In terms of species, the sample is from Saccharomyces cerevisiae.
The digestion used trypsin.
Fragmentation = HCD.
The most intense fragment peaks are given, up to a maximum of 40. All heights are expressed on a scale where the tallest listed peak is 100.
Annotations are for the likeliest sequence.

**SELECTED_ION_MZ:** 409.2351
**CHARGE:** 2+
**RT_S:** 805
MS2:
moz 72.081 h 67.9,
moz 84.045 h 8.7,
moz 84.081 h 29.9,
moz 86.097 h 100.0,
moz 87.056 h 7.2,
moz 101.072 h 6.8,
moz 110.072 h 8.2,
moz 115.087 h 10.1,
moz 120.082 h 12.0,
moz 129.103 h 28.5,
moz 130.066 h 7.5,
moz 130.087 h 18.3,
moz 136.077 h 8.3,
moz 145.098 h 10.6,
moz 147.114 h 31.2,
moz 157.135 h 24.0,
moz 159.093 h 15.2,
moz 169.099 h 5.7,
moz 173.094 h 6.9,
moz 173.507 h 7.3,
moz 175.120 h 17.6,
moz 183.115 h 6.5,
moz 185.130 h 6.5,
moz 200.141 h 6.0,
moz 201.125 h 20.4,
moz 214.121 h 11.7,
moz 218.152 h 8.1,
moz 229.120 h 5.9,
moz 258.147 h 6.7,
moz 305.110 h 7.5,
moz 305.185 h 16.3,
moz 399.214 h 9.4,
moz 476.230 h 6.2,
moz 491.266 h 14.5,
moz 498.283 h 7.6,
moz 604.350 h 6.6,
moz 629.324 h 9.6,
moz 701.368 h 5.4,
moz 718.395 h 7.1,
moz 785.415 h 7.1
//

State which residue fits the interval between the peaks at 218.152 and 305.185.
Observed 87.033, residue mass 87.032, matched to serine (S).

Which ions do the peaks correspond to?
147.114 (y1 +K), 218.152 (y2 +A), 305.185 (y3 +S), 491.266 (y4 +W), 604.350 (y5 +I), 718.395 (y6 +N), 214.121 (b2 +VN), 129.103 (y1-18), 130.087 (y1-17), 200.141 (y2-18), 201.125 (y2-17), 701.368 (y6-17), 72.081 (Imm-V), 84.081 (Imm-K-17), 86.097 (Imm-L/I), 87.056 (Imm-N), 159.093 (Imm-W)

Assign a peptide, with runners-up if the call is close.
VNIWSAK [99%]

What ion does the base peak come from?
Peak m/z 86.097 -> Imm-L/I: the immonium ion of leucine or isoleucine.

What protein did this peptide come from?
GRASP65 homolog protein 1 (GRH1, Q04410), residues 126 to 132.

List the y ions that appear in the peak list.
y1, y2, y3, y4, y5 and y6.

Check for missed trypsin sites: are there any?
Missed cleavages: none.